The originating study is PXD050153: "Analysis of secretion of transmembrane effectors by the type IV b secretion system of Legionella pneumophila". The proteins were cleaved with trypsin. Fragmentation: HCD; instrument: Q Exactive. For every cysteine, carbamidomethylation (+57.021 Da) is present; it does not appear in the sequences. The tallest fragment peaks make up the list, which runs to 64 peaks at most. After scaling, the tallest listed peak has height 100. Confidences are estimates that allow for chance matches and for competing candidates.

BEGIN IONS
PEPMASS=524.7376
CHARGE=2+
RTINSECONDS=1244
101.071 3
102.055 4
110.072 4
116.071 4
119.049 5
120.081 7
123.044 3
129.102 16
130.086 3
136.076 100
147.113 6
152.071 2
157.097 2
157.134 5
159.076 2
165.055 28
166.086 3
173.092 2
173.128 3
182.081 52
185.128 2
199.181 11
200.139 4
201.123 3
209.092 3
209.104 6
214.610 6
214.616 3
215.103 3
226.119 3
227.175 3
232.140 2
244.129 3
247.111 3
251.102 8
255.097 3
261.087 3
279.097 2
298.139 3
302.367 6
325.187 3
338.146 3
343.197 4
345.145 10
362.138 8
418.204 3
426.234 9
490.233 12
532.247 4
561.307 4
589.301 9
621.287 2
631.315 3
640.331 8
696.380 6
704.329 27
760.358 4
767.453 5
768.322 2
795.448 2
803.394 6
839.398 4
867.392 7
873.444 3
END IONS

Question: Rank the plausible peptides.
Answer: KDVM[+15.9949]VDYY
Confidence: confident, 99%
Other contenders: nothing close

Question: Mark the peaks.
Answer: imm. Y = 136.076; y1 = 182.081; b6 = 704.329; b4 = 490.233; y2 = 345.145; b5 = 589.301; b4-CH4SO = 426.234; b6-CH4SO = 640.331; DVM[+15.9949] internal = 362.138; DY-CO internal = 251.102; b7 = 867.392; b7-CH4SO = 803.394; a7 = 839.398; b3 = 343.197; a5 = 561.307; VM[+15.9949] internal = 247.111; b2-H2O = 226.119; b2 = 244.129; DV internal = 215.103; b3-H2O = 325.187; DY internal = 279.097

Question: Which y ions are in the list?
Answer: y1 and y2.

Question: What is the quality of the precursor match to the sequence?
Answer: Referenced to the computed m/z of 524.7364, the error is +2.2 ppm.

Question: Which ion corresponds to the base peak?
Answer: At m/z 136.076 the ion is imm. Y, which denotes the immonium ion of tyrosine.